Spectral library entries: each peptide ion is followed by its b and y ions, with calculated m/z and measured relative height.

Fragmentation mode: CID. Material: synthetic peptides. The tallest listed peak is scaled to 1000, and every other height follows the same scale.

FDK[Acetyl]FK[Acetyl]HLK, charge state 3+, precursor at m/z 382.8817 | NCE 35
1. '130.602','20' "y2^2+"
2. '147.113','90' "y1"
3. '199.132','40' "y3^2+"
4. '217.108','100' "b3^2+"
5. '260.197','90' "y2"
6. '263.103','150' "b2"
7. '284.184','60' "y4^2+"
8. '290.642','20' "b4^2+"
9. '357.719','80' "y5^2+"
10. '397.256','40' "y3"
11. '433.208','50' "b3"
12. '442.771','1000' "y6^2+"
13. '444.224','150' "b6^2+"
14. '500.766','780' "b7^2+"
15. '567.361','30' "y4"
16. '580.277','40' "b4"
17. '714.430','20' "y5"

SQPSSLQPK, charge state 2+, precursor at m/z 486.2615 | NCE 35
1. '216.098','360' "b2"
2. '244.166','30' "y2"
3. '378.716','200' "y7^2+"
4. '728.357','30' "b7"
5. '756.425','1000' "y7"

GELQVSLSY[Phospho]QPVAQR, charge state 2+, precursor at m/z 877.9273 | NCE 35
1. '300.155','40' "b3"
2. '303.178','40' "y2"
3. '374.215','250' "y3"
4. '428.214','40' "b4"
5. '473.283','30' "y4"
6. '514.732','10' "y8^2+"
7. '527.282','160' "b5"
8. '570.336','920' "y5"
9. '571.274','120' "y9^2+"
10. '614.314','90' "b6"
11. '614.790','20' "y10^2+"
12. '664.324','30' "y11^2+"
13. '698.394','420' "y6"
14. '727.398','250' "b7"
15. '728.353','150' "y12^2+"
16. '784.895','130' "y13^2+"
17. '814.430','200' "b8"
18. '849.417','50' "y14^2+"
19. '941.424','420' "y7"
20. '1028.456','890' "y8"
21. '1057.460','150' "b9"
22. '1141.540','310' "y9"
23. '1185.519','490' "b10"
24. '1228.572','1000' "y10"
25. '1282.572','20' "b11"
26. '1327.641','250' "y11"
27. '1381.640','280' "b12"
28. '1452.677','90' "b13"
29. '1580.736','80' "b14"

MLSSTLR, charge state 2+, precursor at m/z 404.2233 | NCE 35
1. '245.132','380' "b2"
2. '282.161','160' "y5^2+"
3. '288.203','10' "y2"
4. '332.164','30' "b3"
5. '389.251','20' "y3"
6. '476.283','70' "y4"
7. '563.315','1000' "y5"
8. '676.399','120' "y6"

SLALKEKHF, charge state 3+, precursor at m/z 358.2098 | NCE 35
1. '166.086','20' "y1"
2. '201.123','100' "b2"
3. '272.160','20' "b3"
4. '303.145','20' "y2"
5. '344.692','20' "y5^2+"
6. '401.235','50' "y6^2+"
7. '436.753','1000' "y7^2+"
8. '454.272','30' "b8^2+"
9. '493.295','30' "y8^2+"

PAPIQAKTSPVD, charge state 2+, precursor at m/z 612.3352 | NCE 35
1. '330.166','60' "y3"
2. '359.193','20' "y7^2+"
3. '379.234','30' "b4"
4. '417.198','20' "y4"
5. '447.756','40' "b9^2+"
6. '479.764','30' "y9^2+"
7. '496.282','30' "b10^2+"
8. '507.293','50' "b5"
9. '518.246','30' "y5"
10. '528.290','1000' "y10^2+"
11. '545.816','120' "b11^2+"
12. '563.809','90' "y11^2+"
13. '578.330','100' "b6"
14. '646.341','60' "y6"
15. '706.425','40' "b7"
16. '717.378','110' "y7"
17. '807.472','20' "b8"
18. '845.436','130' "y8"
19. '894.504','60' "b9"
20. '958.520','30' "y9"
21. '1055.573','150' "y10"

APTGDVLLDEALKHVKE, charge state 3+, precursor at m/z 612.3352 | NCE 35
1. '276.155','23' "y2"
2. '327.166','11' "b4"
3. '375.224','11' "y3"
4. '412.753','34' "y7^2+"
5. '442.193','11' "b5"
6. '477.274','68' "y8^2+"
7. '512.283','57' "y4"
8. '534.788','45' "y9^2+"
9. '541.262','23' "b6"
10. '591.330','102' "y10^2+"
11. '640.378','34' "y5"
12. '647.872','91' "y11^2+"
13. '654.346','11' "b7"
14. '697.406','91' "y12^2+"
15. '730.891','23' "b14^2+"
16. '753.462','23' "y6"
17. '754.920','91' "y13^2+"
18. '767.430','23' "b8"
19. '780.425','91' "b15^2+"
20. '783.430','205' "y14^2+"
21. '824.499','91' "y7"
22. '833.954','1000' "y15^2+"
23. '844.473','193' "b16^2+"
24. '882.457','114' "b9"
25. '953.541','11' "y8"

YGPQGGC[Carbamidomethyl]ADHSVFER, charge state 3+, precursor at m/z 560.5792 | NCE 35
1. '221.092','29' "b2"
2. '226.119','57' "y3^2+"
3. '387.698','57' "y6^2+"
4. '446.203','86' "b4"
5. '451.230','29' "y3"
6. '522.204','29' "b10^2+"
7. '550.298','57' "y4"
8. '589.256','200' "y10^2+"
9. '617.767','1000' "y11^2+"
10. '637.330','57' "y5"
11. '681.796','114' "y12^2+"
12. '730.323','286' "y13^2+"
13. '753.309','29' "b14^2+"
14. '758.833','429' "y14^2+"

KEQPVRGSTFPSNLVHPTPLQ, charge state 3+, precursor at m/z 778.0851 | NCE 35
1. '258.145','10' "b2"
2. '260.160','20' "y2"
3. '346.690','10' "y6^2+"
4. '357.213','310' "y3"
5. '369.716','20' "b6^2+"
6. '386.203','10' "b3"
7. '398.227','10' "b7^2+"
8. '441.743','10' "b8^2+"
9. '458.261','20' "y4"
10. '483.256','20' "b4"
11. '492.267','30' "b9^2+"
12. '555.314','220' "y5"
13. '565.801','180' "b10^2+"
14. '582.325','20' "b5"
15. '601.830','90' "y11^2+"
16. '614.328','50' "b11^2+"
17. '657.844','50' "b12^2+"
18. '675.364','80' "y12^2+"
19. '692.373','120' "y6"
20. '714.865','110' "b13^2+"
21. '725.888','20' "y13^2+"
22. '738.426','50' "b6"
23. '769.404','240' "y14^2+"
24. '771.407','30' "b14^2+"
25. '791.441','60' "y7"
26. '795.447','20' "b7"
27. '820.941','170' "b15^2+"
28. '875.965','100' "y16^2+"
29. '882.479','20' "b8"
30. '889.471','940' "b16^2+"
31. '904.525','40' "y8"
32. '925.500','30' "y17^2+"
33. '937.997','30' "b17^2+"
34. '974.026','330' "y18^2+"
35. '983.527','40' "b9"
36. '988.521','1000' "b18^2+"
37. '1018.568','40' "y9"
38. '1037.047','40' "b19^2+"
39. '1038.055','230' "y19^2+"
40. '1093.589','810' "b20^2+"
41. '1102.577','650' "y20^2+"
42. '1105.600','40' "y10"
43. '1130.595','150' "b10"
44. '1202.653','160' "y11"
45. '1640.875','20' "b15"

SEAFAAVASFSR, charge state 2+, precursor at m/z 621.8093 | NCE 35
1. '217.082','90' "b2"
2. '262.151','110' "y2"
3. '288.119','190' "b3"
4. '409.219','380' "y3"
5. '435.187','130' "b4"
6. '478.253','100' "y9^2+"
7. '496.251','920' "y4"
8. '506.225','240' "b5"
9. '513.772','80' "y10^2+"
10. '567.289','1000' "y5"
11. '577.262','320' "b6"
12. '578.293','80' "y11^2+"
13. '666.357','630' "y6"
14. '676.330','460' "b7"
15. '737.394','720' "y7"
16. '747.367','570' "b8"
17. '808.431','590' "y8"
18. '834.399','310' "b9"
19. '955.500','240' "y9"
20. '981.468','60' "b10"
21. '1026.537','230' "y10"
22. '1068.500','70' "b11"

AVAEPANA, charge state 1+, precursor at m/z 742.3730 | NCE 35
1. '275.135','10' "y3"
2. '371.193','40' "b4"
3. '372.188','1000' "y4"
4. '468.245','10' "b5"
5. '501.230','120' "y5"
6. '539.282','110' "b6"
7. '572.267','160' "y6"
8. '653.325','240' "b7"

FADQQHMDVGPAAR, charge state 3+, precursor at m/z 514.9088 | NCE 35
1. '207.627','20' "y4^2+"
2. '219.113','70' "b2"
3. '236.137','10' "y5^2+"
4. '317.193','10' "y3"
5. '334.140','20' "b3"
6. '364.162','10' "b6^2+"
7. '414.246','80' "y4"
8. '462.198','10' "b4"
9. '471.267','120' "y5"
10. '477.235','40' "y9^2+"
11. '487.195','80' "b8^2+"
12. '536.729','20' "b9^2+"
13. '541.264','20' "y10^2+"
14. '565.240','40' "b10^2+"
15. '570.336','50' "y6"
16. '605.293','30' "y11^2+"
17. '662.807','1000' "y12^2+"
18. '685.363','40' "y7"
19. '698.325','290' "y13^2+"
20. '727.316','20' "b6"
21. '816.403','20' "y8"

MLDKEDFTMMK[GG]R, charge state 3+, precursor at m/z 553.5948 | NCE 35
1. '175.119','120' "y1"
2. '244.631','30' "b4^2+"
3. '245.132','160' "b2"
4. '274.652','130' "y3^2+"
5. '340.173','390' "y4^2+"
6. '360.159','80' "b3"
7. '366.665','30' "b6^2+"
8. '390.696','340' "y5^2+"
9. '417.257','630' "y2"
10. '440.199','140' "b7^2+"
11. '464.231','380' "y6^2+"
12. '488.254','80' "b4"
13. '490.723','410' "b8^2+"
14. '521.744','140' "y7^2+"
15. '548.297','870' "y3"
16. '586.265','30' "y8^2+"
17. '617.296','60' "b5"
18. '621.764','40' "b10^2+"
19. '650.313','140' "y9^2+"
20. '679.338','1000' "y4"
21. '707.826','830' "y10^2+"
22. '732.323','280' "b6"
23. '742.833','160' "b11^2+"
24. '764.368','630' "y11^2+"
25. '780.385','210' "y5"
26. '879.392','280' "b7"
27. '927.454','20' "y6"
28. '980.439','300' "b8"
29. '1111.480','90' "b9"
30. '1242.520','10' "b10"